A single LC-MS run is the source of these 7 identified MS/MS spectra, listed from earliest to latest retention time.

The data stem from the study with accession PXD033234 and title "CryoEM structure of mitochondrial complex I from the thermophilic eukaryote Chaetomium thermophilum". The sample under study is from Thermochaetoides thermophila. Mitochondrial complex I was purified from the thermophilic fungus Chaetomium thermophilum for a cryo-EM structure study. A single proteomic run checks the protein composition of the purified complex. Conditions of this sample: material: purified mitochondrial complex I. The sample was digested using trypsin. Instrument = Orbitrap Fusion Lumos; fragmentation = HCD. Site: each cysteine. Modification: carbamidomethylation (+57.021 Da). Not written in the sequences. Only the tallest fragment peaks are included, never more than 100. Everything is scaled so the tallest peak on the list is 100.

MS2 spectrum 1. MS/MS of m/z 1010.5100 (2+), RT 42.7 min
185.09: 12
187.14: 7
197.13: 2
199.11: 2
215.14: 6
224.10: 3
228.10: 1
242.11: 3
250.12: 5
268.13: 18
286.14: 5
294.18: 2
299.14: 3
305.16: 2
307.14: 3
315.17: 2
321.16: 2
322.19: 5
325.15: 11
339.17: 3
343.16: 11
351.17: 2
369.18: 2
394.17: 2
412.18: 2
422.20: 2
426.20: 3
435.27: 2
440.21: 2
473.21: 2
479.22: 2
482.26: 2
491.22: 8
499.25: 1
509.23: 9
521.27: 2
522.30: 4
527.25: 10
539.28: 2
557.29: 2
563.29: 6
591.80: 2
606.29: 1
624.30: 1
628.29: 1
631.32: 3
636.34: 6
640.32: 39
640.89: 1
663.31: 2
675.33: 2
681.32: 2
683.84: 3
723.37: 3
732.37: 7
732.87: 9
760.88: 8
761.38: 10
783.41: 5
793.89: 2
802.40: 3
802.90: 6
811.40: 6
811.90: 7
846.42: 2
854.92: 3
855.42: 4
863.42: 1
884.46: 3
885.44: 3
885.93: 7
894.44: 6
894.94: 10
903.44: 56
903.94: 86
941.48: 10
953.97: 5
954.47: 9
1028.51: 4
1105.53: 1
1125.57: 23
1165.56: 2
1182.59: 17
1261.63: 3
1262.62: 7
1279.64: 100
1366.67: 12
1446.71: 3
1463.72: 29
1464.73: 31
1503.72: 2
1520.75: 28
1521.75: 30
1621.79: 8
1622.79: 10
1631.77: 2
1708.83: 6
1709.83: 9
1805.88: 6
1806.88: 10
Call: ITPSTGPSPGPSGTFNSLFR
Estimated confidence: 99%
Modified residues: none; Explained intensity: 89%; From protein: Putative heat shock protein (CTHT_0042100, G0SAF6); Neutral mass: 2019.005 Da; Peptide ends: one end was not made by the enzyme
Fragment matches: 185.09 (internal PS), 187.14 (a2), 197.13 (b2-H2O), 199.11 (internal TP), 215.14 (b2), 224.10 (internal GPS-H2O), 242.11 (internal GPS), 268.13 (internal TPS-H2O), 286.14 (internal TPS), 294.18 (b3-H2O), 299.14 (internal GPSG), 305.16 (y2-NH3), 315.17 (internal NSL), 322.19 (y2), 339.17 (internal GPSP), 343.16 (internal PSTG), 435.27 (y3), 440.21 (internal PSTGP), 482.26 (b5-H2O), 522.30 (y4), 527.25 (internal PSTGPS), 539.28 (b6-H2O), 557.29 (b6), 563.29 (y10++), 591.80 (y11++), 631.32 (y12-H2O++), 636.34 (y5), 640.32 (y12++), 683.84 (y13++), 723.37 (b8-H2O), 732.37 (y14++), 732.87 (y14++ iso1), 760.88 (y15++), 761.38 (y15++ iso1), 783.41 (y6), 802.40 (y16-H2O++), 811.40 (y16++), 811.90 (y16++ iso1), 854.92 (y17++), 855.42 (y17++ iso1), 884.46 (y7), 894.44 (y18-H2O++), 894.94 (y18-H2O++ iso1), 903.44 (y18++), 903.94 (y18++ iso1), 941.48 (y8), 953.97 (y19++), 954.47 (y19++ iso1), 1028.51 (y9), 1125.57 (y10), 1165.56 (y11-NH3), 1182.59 (y11), 1261.63 (y12-H2O), 1262.62 (y12-NH3), 1279.64 (y12), 1366.67 (y13), 1446.71 (y14-NH3), 1463.72 (y14), 1464.73 (y14 iso1), 1503.72 (y15-NH3), 1520.75 (y15), 1521.75 (y15 iso1), 1621.79 (y16), 1622.79 (y16 iso1), 1708.83 (y17), 1709.83 (y17 iso1), 1805.88 (y18), 1806.88 (y18 iso1)

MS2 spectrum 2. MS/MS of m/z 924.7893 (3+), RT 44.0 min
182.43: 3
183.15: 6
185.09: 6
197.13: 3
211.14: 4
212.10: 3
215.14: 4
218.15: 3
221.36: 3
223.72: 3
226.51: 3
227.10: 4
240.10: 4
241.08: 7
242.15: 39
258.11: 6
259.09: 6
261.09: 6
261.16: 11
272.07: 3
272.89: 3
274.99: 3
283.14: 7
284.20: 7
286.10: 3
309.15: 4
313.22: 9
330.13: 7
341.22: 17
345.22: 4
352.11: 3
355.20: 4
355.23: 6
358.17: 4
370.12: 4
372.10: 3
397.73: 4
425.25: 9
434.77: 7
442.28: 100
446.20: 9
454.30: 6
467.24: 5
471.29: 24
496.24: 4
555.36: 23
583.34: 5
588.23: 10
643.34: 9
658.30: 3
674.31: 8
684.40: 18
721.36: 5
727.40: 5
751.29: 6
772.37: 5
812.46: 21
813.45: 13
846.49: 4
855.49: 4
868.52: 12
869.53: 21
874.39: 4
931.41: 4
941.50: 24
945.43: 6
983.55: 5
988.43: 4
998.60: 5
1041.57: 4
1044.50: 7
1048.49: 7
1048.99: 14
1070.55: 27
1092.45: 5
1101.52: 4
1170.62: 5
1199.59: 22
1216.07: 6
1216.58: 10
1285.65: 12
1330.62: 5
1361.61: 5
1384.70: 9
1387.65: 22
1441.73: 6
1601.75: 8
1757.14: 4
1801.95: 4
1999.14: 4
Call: AVAVLEGSKWEDVGMEEEQELPGLR with an M+1 precursor
Estimated confidence: 99%
Modified residues: none; Explained intensity: 59%; From protein: Transcription factor regA-like protein (CTHT_0014310, G0S1P2); Neutral mass: 2771.346 Da (M+1 peak)
Fragment matches: 183.15 (internal LP-CO), 211.14 (internal LP), 240.10 (internal EQ-H2O), 241.08 (internal EE-H2O), 242.15 (b3), 258.11 (internal EQ), 259.09 (internal EE), 261.09 (internal ME), 284.20 (internal AVL), 313.22 (a4), 341.22 (b4), 345.22 (y3), 397.73 (y7-H2O++), 425.25 (y4-NH3), 442.28 (y4), 454.30 (b5), 555.36 (y5), 583.34 (b6), 684.40 (y6), 721.36 (b14++), 727.40 (b8), 812.46 (y7), 855.49 (b9), 941.50 (y8), 1041.57 (b10), 1070.55 (y9), 1170.62 (b11), 1199.59 (y10), 1216.07 (y21++), 1216.58 (y21++ iso1), 1285.65 (b12), 1330.62 (y11), 1384.70 (b13), 1387.65 (y12), 1441.73 (b14), 1601.75 (y14)

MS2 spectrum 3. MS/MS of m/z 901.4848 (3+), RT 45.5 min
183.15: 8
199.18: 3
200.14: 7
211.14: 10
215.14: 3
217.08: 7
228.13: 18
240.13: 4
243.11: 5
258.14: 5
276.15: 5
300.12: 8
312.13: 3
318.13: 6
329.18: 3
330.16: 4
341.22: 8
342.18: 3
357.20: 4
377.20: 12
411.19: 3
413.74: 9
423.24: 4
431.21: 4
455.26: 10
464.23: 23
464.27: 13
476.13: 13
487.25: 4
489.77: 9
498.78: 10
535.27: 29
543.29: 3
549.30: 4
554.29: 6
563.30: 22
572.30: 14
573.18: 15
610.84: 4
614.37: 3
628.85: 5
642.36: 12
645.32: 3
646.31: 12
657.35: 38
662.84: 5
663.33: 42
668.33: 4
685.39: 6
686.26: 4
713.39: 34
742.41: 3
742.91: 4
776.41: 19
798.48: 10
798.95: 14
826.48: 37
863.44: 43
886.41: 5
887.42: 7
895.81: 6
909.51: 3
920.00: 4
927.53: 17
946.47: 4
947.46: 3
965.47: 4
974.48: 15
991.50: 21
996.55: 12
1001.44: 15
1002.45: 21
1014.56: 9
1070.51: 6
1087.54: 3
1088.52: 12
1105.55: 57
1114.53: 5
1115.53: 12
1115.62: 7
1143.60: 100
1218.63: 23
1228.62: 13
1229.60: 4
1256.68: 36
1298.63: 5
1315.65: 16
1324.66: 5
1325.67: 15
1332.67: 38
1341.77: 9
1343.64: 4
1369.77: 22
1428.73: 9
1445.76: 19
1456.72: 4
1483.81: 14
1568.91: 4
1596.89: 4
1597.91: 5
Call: VREGTVALTSEILNLNQSIQASTEK with an M+1 precursor
Estimated confidence: 99%
Modified residues: none; Explained intensity: 76%; From protein: Exocyst complex component SEC15 (CTHT_0022530, G0S4E5); Neutral mass: 2701.433 Da (M+1 peak)
Fragment matches: 200.14 (internal LN-CO), 215.14 (internal LT), 217.08 (internal SE), 228.13 (internal LN), 243.11 (internal NQ), 258.14 (y2-H2O), 276.15 (y2), 300.12 (internal TSE-H2O), 318.13 (internal TSE), 329.18 (internal QSI), 330.16 (internal SEI), 341.22 (internal ILN), 342.18 (internal NLN), 357.20 (b7++), 377.20 (y3), 413.74 (b8++), 431.21 (internal LTSE), 455.26 (b9-H2O++), 464.23 (y4), 464.27 (b9++), 487.25 (y9-H2O++), 498.78 (b10-H2O++), 535.27 (y5), 543.29 (b5), 563.30 (b11-H2O++), 572.30 (b11++), 628.85 (b12++), 642.36 (b6), 645.32 (y6-H2O), 646.31 (y6-NH3), 663.33 (y6), 685.39 (b13++), 713.39 (b7), 742.41 (b14++), 742.91 (b14++ iso1), 776.41 (y7), 798.48 (a8), 798.95 (b15++), 826.48 (b8), 863.44 (y8), 909.51 (b9-H2O), 920.00 (b17++), 927.53 (b9), 974.48 (y9-NH3), 991.50 (y9), 996.55 (b10-H2O), 1014.56 (b10), 1087.54 (y10-H2O), 1088.52 (y10-NH3), 1105.55 (y10), 1143.60 (b11), 1218.63 (y11), 1256.68 (b12), 1315.65 (y12-NH3), 1332.67 (y12), 1341.77 (a13), 1369.77 (b13), 1428.73 (y13-NH3), 1445.76 (y13), 1483.81 (b14), 1568.91 (a15), 1596.89 (b15)

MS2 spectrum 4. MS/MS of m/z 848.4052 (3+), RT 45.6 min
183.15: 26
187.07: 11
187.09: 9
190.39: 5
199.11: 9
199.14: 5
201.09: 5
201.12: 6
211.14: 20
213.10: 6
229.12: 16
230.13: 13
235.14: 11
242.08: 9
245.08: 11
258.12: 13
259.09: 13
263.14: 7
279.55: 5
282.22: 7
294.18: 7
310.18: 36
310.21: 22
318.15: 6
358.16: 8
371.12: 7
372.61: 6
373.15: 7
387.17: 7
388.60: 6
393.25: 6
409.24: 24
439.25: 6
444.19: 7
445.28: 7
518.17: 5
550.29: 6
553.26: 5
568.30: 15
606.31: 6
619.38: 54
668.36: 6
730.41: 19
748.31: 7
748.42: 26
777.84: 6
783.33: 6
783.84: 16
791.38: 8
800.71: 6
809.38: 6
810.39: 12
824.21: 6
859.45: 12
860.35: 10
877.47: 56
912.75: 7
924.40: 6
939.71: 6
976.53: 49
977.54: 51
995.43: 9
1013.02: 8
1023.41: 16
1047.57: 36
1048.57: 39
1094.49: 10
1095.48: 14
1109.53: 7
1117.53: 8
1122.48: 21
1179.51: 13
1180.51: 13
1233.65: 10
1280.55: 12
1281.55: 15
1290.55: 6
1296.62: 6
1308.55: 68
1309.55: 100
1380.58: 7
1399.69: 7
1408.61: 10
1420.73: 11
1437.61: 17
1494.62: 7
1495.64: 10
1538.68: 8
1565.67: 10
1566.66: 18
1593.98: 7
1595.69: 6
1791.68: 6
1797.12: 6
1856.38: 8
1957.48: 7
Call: GSDEEWRYVGEWAVEEPIVYK with an M+2 precursor
Estimated confidence: 99%
Modified residues: none; Explained intensity: 64%; From protein: Calnexin-like protein (CTHT_0053590, G0SBH4); Neutral mass: 2542.194 Da (M+2 peak)
Fragment matches: 242.08 (b3-H2O), 310.18 (y2), 310.21 (internal PIV), 358.16 (internal VEE), 371.12 (b4-H2O), 373.15 (internal GEW), 387.17 (internal EWA), 409.24 (y3), 439.25 (internal EPIV), 444.19 (internal GEWA), 518.17 (b5), 619.38 (y5), 730.41 (y6-H2O), 748.42 (y6), 783.33 (b13++), 783.84 (b13++ iso1), 859.45 (y7-H2O), 860.35 (b7), 877.47 (y7), 976.53 (y8), 977.54 (y8 iso1), 1023.41 (b8), 1047.57 (y9), 1048.57 (y9 iso1), 1094.49 (a9), 1095.48 (a9 iso1), 1122.48 (b9), 1179.51 (b10), 1180.51 (b10 iso1), 1233.65 (y10), 1280.55 (a11), 1281.55 (a11 iso1), 1308.55 (b11), 1309.55 (b11 iso1), 1494.62 (b12), 1495.64 (b12 iso1), 1565.67 (b13), 1566.66 (b13 iso1)

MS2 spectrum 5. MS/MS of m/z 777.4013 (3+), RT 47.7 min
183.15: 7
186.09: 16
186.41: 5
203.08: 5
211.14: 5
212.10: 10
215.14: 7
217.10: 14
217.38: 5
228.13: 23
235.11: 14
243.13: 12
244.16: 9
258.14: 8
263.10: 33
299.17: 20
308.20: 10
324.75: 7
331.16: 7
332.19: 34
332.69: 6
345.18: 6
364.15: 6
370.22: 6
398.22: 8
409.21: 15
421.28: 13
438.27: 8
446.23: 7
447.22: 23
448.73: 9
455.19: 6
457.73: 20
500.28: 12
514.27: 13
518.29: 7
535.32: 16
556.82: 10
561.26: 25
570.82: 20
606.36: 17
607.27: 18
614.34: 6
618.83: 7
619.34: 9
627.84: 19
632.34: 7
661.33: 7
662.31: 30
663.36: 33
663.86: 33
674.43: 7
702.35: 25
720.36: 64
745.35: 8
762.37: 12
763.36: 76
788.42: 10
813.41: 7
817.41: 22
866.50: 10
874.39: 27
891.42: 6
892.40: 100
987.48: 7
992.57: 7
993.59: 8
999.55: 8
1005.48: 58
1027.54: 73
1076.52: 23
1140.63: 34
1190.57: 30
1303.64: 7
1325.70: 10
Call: FDTDKLPPILNALETTNN[Deamidated]GQK
Estimated confidence: 90%
Lower-ranked matches: FDTDKLPPILNALETTN[Deamidated]NGQK (10%)
Modified residues: deamidation on N18; Explained intensity: 84%; From protein: ATP synthase subunit beta (CTHT_0006240, G0RYC9); Neutral mass: 2329.182 Da
Fragment matches, taking the likeliest candidate: 183.15 (internal LP-CO), 186.09 (internal NA), 211.14 (internal LP), 215.14 (internal LE-CO), 228.13 (internal LN), 235.11 (a2), 243.13 (internal LE), 258.14 (y2-NH3), 263.10 (b2), 299.17 (internal LNA), 308.20 (internal LPP), 332.19 (y3), 345.18 (internal TDK), 364.15 (b3), 409.21 (b7++), 421.28 (internal LPPI), 438.27 (internal PILN), 447.22 (y4), 448.73 (b8-H2O++), 457.73 (b8++), 514.27 (b9++), 535.32 (internal PPILN), 561.26 (y5), 570.82 (b10++), 606.36 (internal PPILNA), 607.27 (b5), 618.83 (b11-H2O++), 619.34 (b11-H2O++ iso1), 627.84 (b11++), 662.31 (y6), 663.36 (b12++), 663.86 (b12++ iso1), 702.35 (b6-H2O), 720.36 (b6), 745.35 (y7-H2O), 763.36 (y7), 817.41 (b7), 874.39 (y8-H2O), 892.40 (y8), 987.48 (y9-H2O), 999.55 (a9), 1005.48 (y9), 1027.54 (b9), 1076.52 (y10), 1140.63 (b10), 1190.57 (y11), 1303.64 (y12), 1325.70 (b12)

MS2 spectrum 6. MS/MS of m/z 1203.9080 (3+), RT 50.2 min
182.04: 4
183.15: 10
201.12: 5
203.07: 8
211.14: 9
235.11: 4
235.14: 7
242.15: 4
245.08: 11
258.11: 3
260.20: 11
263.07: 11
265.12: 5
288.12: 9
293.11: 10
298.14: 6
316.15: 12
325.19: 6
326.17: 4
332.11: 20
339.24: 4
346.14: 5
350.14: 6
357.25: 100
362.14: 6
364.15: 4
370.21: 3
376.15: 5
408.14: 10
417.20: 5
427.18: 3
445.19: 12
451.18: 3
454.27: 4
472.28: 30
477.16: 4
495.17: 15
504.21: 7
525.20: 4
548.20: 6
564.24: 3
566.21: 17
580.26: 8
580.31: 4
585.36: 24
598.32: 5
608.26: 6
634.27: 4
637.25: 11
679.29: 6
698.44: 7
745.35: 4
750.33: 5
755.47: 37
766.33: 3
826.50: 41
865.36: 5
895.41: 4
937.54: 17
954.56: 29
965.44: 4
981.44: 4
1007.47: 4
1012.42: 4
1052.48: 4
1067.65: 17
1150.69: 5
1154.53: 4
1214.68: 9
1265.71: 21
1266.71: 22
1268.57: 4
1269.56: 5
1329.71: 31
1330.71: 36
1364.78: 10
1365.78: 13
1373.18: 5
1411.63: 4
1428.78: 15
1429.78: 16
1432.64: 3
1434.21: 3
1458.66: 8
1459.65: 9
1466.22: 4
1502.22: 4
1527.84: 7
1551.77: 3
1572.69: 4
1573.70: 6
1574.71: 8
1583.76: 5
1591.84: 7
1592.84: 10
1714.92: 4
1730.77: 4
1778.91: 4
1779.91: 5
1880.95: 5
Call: ISDEYAADFNKGFNSATGEYVDM[Oxidation]IQAGILDPLK with an M+1 precursor
Estimated confidence: 95%
Modified residues: oxidation on M23; Explained intensity: 84%; From protein: Mitochondrial heat shock protein 60-like protein (CTHT_0006080, G0RYB3); Neutral mass: 3608.702 Da (M+1 peak)
Fragment matches: 183.15 (internal PL-CO), 201.12 (b2), 203.07 (internal SD), 211.14 (internal PL), 235.11 (internal YA), 242.15 (internal IQ), 245.08 (internal DE), 258.11 (internal AAD), 260.20 (y2), 263.07 (internal DM[Oxidation]), 265.12 (internal EY-CO), 288.12 (internal TGE), 293.11 (internal EY), 298.14 (b3-H2O), 316.15 (b3), 326.17 (internal LDP), 332.11 (internal SDE), 339.24 (y3-H2O), 346.14 (internal EYA-H2O), 350.14 (internal GEY), 357.25 (y3), 362.14 (internal VDM[Oxidation]), 364.15 (internal EYA), 370.21 (internal IQAG), 376.15 (internal DM[Oxidation]I), 408.14 (internal DEY), 417.20 (a4), 427.18 (b4-H2O), 445.19 (b4), 451.18 (internal TGEY), 454.27 (y4-H2O), 472.28 (y4), 495.17 (internal SDEY), 504.21 (internal DM[Oxidation]IQ), 525.20 (internal YVDM[Oxidation]), 580.26 (a5), 585.36 (y5), 608.26 (b5), 679.29 (b6), 698.44 (y6), 750.33 (b7), 755.47 (y7), 826.50 (y8), 865.36 (b8), 937.54 (y9-NH3), 954.56 (y9), 1012.42 (b9), 1067.65 (y10), 1150.69 (y11-CH4SO), 1214.68 (y11), 1265.71 (y12-CH4SO), 1266.71 (y12-CH4SO iso1), 1329.71 (y12), 1330.71 (y12 iso1), 1364.78 (y13-CH4SO), 1365.78 (y13-CH4SO iso1), 1428.78 (y13), 1429.78 (y13 iso1), 1458.66 (b13), 1459.65 (b13 iso1), 1527.84 (y14-CH4SO), 1572.69 (b14), 1573.70 (b14 iso1), 1574.71 (b14 iso2), 1591.84 (y14), 1592.84 (y14 iso1), 1730.77 (b16)

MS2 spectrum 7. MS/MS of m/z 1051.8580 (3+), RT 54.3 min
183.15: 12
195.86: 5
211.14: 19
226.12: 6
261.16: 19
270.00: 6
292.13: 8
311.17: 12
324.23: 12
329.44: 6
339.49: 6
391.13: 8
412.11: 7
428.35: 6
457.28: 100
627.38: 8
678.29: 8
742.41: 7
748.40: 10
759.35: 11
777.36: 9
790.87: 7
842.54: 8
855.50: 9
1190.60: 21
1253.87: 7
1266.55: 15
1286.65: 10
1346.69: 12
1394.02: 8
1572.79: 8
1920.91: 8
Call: QYSPMAVNEM[Oxidation]VPLIFAGVN[Deamidated]GYLDAVPVNK
Estimated confidence: 90%
Modified residues: oxidation on M10 and deamidation on N19; Explained intensity: 73%; From protein: ATP synthase subunit alpha (CTHT_0073120, G0SHR7); Neutral mass: 3152.552 Da
Fragment matches: 183.15 (internal PL-CO), 211.14 (internal PL), 261.16 (y2), 292.13 (b2), 311.17 (internal PVN), 324.23 (internal PLI), 391.13 (internal NEM[Oxidation]), 457.28 (y4), 627.38 (y6), 678.29 (b6), 742.41 (y7), 759.35 (b7-H2O), 777.36 (b7), 855.50 (y8), 1190.60 (y11), 1266.55 (b11), 1346.69 (y13)